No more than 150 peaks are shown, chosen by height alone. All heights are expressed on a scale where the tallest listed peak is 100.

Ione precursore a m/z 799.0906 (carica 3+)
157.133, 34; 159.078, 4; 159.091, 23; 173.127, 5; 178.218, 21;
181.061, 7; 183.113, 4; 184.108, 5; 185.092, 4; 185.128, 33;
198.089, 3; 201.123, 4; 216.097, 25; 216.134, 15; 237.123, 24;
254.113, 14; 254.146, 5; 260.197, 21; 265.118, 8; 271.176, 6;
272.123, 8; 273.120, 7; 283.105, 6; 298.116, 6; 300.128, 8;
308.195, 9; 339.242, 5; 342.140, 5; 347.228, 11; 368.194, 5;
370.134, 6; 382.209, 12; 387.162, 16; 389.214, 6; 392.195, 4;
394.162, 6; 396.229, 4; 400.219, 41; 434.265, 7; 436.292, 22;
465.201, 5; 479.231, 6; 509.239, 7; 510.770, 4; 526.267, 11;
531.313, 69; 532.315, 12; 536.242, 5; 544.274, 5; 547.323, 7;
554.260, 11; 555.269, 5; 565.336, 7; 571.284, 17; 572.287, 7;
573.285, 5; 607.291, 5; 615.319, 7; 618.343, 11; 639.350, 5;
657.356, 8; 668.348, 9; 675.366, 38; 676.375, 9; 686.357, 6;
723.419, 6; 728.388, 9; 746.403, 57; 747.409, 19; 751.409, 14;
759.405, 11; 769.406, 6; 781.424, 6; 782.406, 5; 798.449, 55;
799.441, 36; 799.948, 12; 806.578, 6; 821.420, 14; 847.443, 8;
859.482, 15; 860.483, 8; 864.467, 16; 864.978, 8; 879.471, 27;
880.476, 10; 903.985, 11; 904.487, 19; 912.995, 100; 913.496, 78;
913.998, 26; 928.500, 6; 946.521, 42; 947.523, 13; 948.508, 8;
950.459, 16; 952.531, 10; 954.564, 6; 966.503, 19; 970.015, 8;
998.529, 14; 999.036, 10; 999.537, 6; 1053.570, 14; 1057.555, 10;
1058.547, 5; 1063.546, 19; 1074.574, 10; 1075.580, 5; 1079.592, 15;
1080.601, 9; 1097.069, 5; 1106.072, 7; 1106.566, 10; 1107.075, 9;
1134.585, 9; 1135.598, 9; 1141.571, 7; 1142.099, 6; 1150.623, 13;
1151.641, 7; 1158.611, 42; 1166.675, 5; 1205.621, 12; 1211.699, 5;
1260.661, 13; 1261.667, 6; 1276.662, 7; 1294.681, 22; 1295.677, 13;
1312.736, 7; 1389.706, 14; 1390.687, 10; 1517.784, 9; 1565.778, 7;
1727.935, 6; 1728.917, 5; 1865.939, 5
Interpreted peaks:
  260.20 y2
  347.23 y3
  434.27 y4
  531.31 y5
  618.34 y6
  675.37 y7
  746.40 y8
  859.48 y9
  946.52 y10
  1074.57 y11
  1260.66 y12
  1389.71 y13
  1517.78 y14
  759.41 y14(2+)
  1727.94 y16
  864.47 y16(2+)
  913.00 y17(2+)
  970.02 y18(2+)
  998.53 y19(2+)
  1106.07 y21(2+)
  185.13 b2
  400.22 b4
  571.28 b6
  657.36 y7-18
  728.39 y8-18
  928.50 y10-18
  1057.56 y11-17
  686.36 y13-18(2+)
  903.99 y17-18(2+)
  904.49 y17-17(2+)
  1097.07 y21-18(2+)
  254.15 b3-18
  382.21 b4-18
  554.26 b6-17
  157.13 a2
  159.08 AS internal
  173.13 SL-28 internal
  183.11 SL-18 internal
  185.09 SP internal
  198.09 SQ-18 internal
  201.12 SL internal
  216.10 SQ internal
  216.13 SK internal
  254.11 SPS-18 internal
  272.12 SPS internal
  273.12 SQG internal
  300.13 QGN internal
  308.20 PPL internal
  387.16 SQGN internal
  436.29 PPLK internal
  565.34 PPLKE internal
  751.41 PPLKEW internal
  159.09 imm W
  532.32 y5+i
  572.29 b6+i
  676.38 y7+i
  747.41 y8+i
  860.48 y9+i
  913.50 y17(2+)+i
  914.00 y17(2+)+2i
  947.52 y10+i
  999.04 y19(2+)+i
  999.54 y19(2+)+2i
  1075.58 y11+i
  1106.57 y21(2+)+i
  1107.08 y21(2+)+2i
  1261.67 y12+i
Hits:
1. LASQGNPPLKEWQSLAGSPSSKL	confident
PTMs: none | Calculated mass: 2394.2543 Da | Cleavages seen: 18 of 22 | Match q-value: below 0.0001 | Protein's organism: Homo sapiens | Measured neutral mass: 2394.250 Da | Stretches of unproven order: L1-A2, S3-Q4, P8-L9, K22-L23

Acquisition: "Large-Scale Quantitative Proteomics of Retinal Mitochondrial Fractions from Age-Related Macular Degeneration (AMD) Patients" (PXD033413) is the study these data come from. Sample origin: Homo sapiens. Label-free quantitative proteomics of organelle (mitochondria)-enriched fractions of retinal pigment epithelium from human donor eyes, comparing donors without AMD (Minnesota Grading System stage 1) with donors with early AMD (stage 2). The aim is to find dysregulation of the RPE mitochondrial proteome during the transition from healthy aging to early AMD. Proteins were digested with trypsin. Acquisition was done on Orbitrap Fusion Lumos.